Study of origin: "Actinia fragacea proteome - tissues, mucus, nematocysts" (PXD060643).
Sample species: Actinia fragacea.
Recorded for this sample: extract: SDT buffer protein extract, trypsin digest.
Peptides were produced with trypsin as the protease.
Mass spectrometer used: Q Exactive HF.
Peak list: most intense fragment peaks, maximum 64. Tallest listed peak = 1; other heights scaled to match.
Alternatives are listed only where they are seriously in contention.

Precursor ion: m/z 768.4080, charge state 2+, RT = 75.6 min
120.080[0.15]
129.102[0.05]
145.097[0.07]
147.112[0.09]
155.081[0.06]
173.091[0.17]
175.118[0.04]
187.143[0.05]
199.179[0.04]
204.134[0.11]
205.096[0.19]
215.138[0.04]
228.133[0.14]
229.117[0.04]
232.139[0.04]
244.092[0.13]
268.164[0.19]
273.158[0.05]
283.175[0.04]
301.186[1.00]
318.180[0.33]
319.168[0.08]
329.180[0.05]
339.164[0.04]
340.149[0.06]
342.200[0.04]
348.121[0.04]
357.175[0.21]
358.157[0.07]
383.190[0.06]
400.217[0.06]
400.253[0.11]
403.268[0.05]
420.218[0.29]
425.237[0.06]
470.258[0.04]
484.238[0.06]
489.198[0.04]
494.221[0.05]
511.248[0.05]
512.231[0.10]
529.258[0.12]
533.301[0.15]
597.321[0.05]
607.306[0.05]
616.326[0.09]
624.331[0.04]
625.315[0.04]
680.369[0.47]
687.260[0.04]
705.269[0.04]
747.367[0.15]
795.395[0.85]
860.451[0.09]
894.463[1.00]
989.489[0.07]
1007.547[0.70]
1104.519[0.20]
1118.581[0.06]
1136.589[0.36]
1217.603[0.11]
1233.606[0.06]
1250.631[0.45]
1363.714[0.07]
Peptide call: ATLNELVDFITSGR 99%
Calculated mass: 1534.7991 Da | Precursor mass error: +1.5 ppm | Intensity explained: 66% | Bond coverage: 12 of 13 | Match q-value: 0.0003 | Source protein: Serine/threonine protein phosphatase 2A regulatory subunit (LOC116288369, A0A6P8HEK3) | Observed mass: 1534.801 Da | Order taken from the database: A1-T2
Peak assignments: y1 = 175.118 | y2 = 232.139 | y3 = 319.168 | y4 = 420.218 | y5 = 533.301 | y6 = 680.369 | y7 = 795.395 | y8 = 894.463 | y9 = 1007.547 | y10 = 1136.589 | y11 = 1250.631 | y12 = 1363.714 | b2 = 173.091 | b4 = 400.217 | b5 = 529.258 | y10-H2O = 1118.581 | y11-NH3 = 1233.606 | b2-H2O = 155.081 | b3-H2O = 268.164 | b4-NH3 = 383.190 | b5-H2O = 511.248 | b5-NH3 = 512.231 | b6-H2O = 624.331 | b6-NH3 = 625.315 | a2 = 145.097 | int. TL-CO = 187.143 | int. TL = 215.138 | int. LN = 228.133 | int. NE = 244.092 | int. TLN = 329.180 | int. LNE-H2O = 339.164 | int. ELV = 342.200 | int. LNE = 357.175 | int. LNEL = 470.258 | imm. F = 120.080